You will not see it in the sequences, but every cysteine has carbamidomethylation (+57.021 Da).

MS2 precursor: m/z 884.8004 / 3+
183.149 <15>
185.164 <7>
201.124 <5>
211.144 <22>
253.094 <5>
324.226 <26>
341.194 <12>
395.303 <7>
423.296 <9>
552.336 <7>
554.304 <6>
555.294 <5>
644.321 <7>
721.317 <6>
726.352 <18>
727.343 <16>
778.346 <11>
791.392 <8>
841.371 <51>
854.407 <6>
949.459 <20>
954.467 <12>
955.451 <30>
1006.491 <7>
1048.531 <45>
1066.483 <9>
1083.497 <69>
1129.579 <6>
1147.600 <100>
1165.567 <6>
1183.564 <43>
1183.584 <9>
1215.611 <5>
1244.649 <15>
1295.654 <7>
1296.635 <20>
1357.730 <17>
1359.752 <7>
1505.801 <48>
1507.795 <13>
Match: SKGEELFTGVVPILVELDGDVNGHK (0.99)
Mods: none; Molecular formula: C118H190N30O39; Error: -0.5 ppm; Explained intensity: 72%; Organism: Aequorea victoria; Precursor neutral mass: 2651.379 Da; Residues whose order the peaks leave open: S1-L6, T8-G9, L14-V15, G19-D20, V21-N22, G23-K25
Fragment assignments:
internal PI-CO 183.149
internal PI 211.144
internal PIL 324.226
y3 341.194
internal VPIL 423.296
internal PILVE 552.336
y5 554.304
b6 644.321
y7 726.352
b7 791.392
y8 841.371
b9 949.459
y9 954.467
b10 1048.531
y10-NH3 1066.483
y10 1083.497
b11-H2O 1129.579
b11 1147.600
b12 1244.649
y12 1295.654
b13 1357.730
y14 1505.801

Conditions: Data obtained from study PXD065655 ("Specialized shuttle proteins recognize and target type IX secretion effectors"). organism=Flavobacterium johnsoniae. Cells cross-linked with DSSO, lysed in DDM, anti-GFP agarose pull-down, short SDS-PAGE stacking, in-gel trypsin digest; nanoLC C18 50 cm, Q Exactive Plus, data-dependent top-10 HCD, label-free quantification. The proteins were cleaved with trypsin. Spectrometer: Q Exactive Plus. Fragments with a clear isotope pattern were recalculated as singly charged ions.